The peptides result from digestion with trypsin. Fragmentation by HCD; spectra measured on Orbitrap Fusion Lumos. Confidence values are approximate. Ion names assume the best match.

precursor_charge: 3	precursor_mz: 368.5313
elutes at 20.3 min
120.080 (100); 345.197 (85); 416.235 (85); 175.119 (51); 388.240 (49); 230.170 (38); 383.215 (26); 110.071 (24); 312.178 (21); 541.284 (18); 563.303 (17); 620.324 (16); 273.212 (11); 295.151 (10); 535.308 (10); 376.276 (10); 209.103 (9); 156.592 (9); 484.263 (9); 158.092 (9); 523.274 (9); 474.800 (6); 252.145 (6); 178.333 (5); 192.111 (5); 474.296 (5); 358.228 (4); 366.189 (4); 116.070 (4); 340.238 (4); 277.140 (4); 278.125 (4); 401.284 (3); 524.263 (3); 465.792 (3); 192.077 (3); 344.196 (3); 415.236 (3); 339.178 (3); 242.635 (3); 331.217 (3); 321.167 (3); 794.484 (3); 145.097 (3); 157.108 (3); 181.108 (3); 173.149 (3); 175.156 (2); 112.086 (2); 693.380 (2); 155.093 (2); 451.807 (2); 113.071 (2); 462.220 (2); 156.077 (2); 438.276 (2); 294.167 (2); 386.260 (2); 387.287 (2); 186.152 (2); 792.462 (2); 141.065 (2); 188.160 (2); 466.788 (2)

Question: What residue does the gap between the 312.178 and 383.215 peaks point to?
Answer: The difference is 71.037, which corresponds to alanine (A), residue mass 71.037.

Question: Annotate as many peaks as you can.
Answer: {"175.119": "y1 +R", "312.178": "y2 +H", "156.592": "y2^2", "383.215": "y3 +A", "192.111": "y3^2", "484.263": "y4 +T", "242.635": "y4^2", "541.284": "y5 +G", "345.197": "b1 +[TMT6plex]-D", "416.235": "b2 +A", "563.303": "b3 +F", "620.324": "b4 +G", "157.108": "y1-H2O", "158.092": "y1-NH3", "294.167": "y2-H2O", "295.151": "y2-NH3", "366.189": "y3-NH3", "523.274": "y5-H2O", "524.263": "y5-NH3", "388.240": "a2", "535.308": "a3", "181.108": "internal AH-CO", "209.103": "internal AH", "110.071": "imm(H)", "112.086": "imm(R-NH3)", "120.080": "imm(F)", "230.170": "whole tag"}

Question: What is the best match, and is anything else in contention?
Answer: [TMT6plex]-DAFGTAHR (confidence 99%)